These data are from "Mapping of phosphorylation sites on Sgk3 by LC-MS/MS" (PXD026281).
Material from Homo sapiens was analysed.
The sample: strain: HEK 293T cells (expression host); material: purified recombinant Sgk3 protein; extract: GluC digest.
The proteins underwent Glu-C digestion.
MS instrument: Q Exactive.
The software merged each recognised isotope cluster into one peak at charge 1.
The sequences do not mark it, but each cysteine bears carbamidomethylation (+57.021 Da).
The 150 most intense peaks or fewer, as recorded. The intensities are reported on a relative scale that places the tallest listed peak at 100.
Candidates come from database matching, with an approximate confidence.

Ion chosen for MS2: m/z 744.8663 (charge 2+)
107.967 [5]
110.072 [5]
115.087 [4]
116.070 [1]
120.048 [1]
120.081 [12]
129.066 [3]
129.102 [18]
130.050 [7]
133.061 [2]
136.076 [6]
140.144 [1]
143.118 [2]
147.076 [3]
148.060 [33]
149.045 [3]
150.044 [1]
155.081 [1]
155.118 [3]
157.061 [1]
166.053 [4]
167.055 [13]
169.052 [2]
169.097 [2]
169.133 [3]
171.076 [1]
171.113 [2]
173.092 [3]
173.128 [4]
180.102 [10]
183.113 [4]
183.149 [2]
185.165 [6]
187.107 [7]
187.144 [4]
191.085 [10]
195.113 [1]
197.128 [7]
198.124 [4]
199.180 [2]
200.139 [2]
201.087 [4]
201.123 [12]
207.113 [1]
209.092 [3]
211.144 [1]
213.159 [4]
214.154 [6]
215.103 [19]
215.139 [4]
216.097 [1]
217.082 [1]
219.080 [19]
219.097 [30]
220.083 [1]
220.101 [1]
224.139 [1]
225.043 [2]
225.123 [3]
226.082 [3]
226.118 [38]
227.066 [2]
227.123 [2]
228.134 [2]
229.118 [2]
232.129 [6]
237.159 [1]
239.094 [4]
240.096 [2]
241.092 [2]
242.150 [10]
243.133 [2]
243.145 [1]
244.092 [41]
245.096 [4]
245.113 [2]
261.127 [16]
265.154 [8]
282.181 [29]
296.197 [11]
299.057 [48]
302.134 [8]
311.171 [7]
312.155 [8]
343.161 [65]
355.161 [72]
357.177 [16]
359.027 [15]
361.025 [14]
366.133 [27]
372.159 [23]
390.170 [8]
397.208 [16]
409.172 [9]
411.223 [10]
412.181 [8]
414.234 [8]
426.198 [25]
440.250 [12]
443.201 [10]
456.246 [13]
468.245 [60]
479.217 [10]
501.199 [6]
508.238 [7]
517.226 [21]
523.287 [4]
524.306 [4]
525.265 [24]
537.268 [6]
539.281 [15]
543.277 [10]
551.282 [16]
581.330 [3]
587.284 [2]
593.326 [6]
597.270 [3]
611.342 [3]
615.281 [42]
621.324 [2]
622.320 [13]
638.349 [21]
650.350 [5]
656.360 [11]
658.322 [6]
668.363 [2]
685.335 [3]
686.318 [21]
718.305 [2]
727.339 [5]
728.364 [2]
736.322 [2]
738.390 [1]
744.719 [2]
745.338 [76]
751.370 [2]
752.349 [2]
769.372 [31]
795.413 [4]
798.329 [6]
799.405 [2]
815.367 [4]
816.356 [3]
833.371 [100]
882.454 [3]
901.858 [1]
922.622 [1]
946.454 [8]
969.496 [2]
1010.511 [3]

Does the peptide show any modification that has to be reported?
Yes. On the peptide: oxidation on M11.

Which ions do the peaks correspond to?
- 148.060: y(1) +E
- 219.097: y(2) +A
- 366.133: y(3) +M(+15.99)
- 479.217: y(4) +L
- 736.322: y(6) +QE
- 833.371: y(7) +P
- 946.454: y(8) +L
- 215.103: b(2) +VD
- 343.161: b(3) +Q
- 456.246: b(4) +L
- 543.277: b(5) +S
- 656.360: b(6) +L
- 1010.511: b(9) +PQE
- 130.050: y(1)-H2O
- 201.087: y(2)-H2O
- 302.134: y(3)-CH4SO
- 718.305: y(6)-H2O
- 769.372: y(7)-CH4SO
- 815.367: y(7)-H2O
- 882.454: y(8)-CH4SO
- 525.265: b(5)-H2O
- 638.349: b(6)-H2O
- 187.107: a(2)
- 355.161: internal PQE
- 357.177: internal DQL
- 372.159: internal ELM(+15.99)-H2O
- 390.170: internal ELM(+15.99)
- 468.245: internal LPQE
- 615.281: internal PQELM(+15.99)
- 686.318: internal PQELM(+15.99)A
- 220.101: y(2) iso1

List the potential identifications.
1) VDQLSLPQELM(+15.99)AE, probability 99%

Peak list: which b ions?
b2, b3, b4, b5, b6 and b9.

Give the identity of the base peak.
The peak at m/z 833.371 is assigned to y(7), which represents the last 7 residues (PQELMAE), charge 1+.